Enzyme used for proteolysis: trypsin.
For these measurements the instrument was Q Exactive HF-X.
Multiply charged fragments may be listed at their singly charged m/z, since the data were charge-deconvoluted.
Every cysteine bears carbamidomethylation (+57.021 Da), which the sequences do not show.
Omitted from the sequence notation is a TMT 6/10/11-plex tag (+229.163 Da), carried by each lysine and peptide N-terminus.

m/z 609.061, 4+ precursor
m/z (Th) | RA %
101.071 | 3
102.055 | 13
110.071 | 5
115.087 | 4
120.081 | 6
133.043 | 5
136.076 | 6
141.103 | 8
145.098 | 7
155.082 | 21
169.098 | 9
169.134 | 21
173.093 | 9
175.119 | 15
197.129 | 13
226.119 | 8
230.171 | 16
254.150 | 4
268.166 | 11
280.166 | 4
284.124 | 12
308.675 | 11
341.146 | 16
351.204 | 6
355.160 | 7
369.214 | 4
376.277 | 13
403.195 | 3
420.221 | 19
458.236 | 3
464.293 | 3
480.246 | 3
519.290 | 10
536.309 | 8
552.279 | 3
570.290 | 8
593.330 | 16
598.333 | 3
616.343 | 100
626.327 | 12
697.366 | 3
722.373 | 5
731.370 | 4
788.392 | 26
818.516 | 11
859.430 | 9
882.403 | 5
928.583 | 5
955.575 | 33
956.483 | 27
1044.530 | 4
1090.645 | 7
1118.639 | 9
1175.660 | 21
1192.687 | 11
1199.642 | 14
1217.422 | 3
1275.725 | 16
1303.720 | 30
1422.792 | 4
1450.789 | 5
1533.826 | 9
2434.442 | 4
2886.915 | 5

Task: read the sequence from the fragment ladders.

Since the precursor at m/z 609.061 has charge 4+, its neutral mass is 2432.215 Da.

y series, read from the C-terminus, starting from water plus a proton (19.018):
y1 376.277: +357.259 = K(+229.16)
y2 536.309: +160.032 = C(+57.02)
y3 593.330: +57.021 = G
y4 722.373: +129.043 = E
y5 882.403: +160.030 = C(+57.02)
From the last y ion up to MH+: 1550.82 = an open gap

b fragments, read from the N-terminus, starting with one proton (1.007):
b? 818.516: +817.509 = an open gap
b? 955.575: +137.059 = H
b? 1118.639: +163.064 = Y
b? 1175.660: +57.021 = G
b? 1303.720: +128.060 = Q
b? 1450.789: +147.069 = F

Across the two ladders, b 1450.789 to the complement of y 882.403: 101.04 = T

That gives {817.509}HYGQFTCEGCK; these steps do not settle the rest.

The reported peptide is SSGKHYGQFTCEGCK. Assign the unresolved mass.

817.509 Da is (+229.16)-SSGK(+229.16), whose residues add up to 817.506.
Its calculated mass is 2432.219 Da, and the precursor gives 2432.215.

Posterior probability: 99%
Peak labels: 101.071 imm. Q | 102.055 imm. E | 110.071 imm. H | 120.081 imm. F | 133.043 imm. C(cam) | 136.076 imm. Y | 230.171 intact tag | 376.277 y1+ | 536.309 y2+ | 593.330 y3+ | 722.373 y4+ | 818.516 b4+ | 882.403 y5+ | 955.575 b5+ | 1090.645 a6+ | 1118.639 b6+ | 1175.660 b7+ | 1275.725 a8+ | 1303.720 b8+ | 1422.792 a9+ | 1450.789 b9+ | 1533.826 b10-H2O+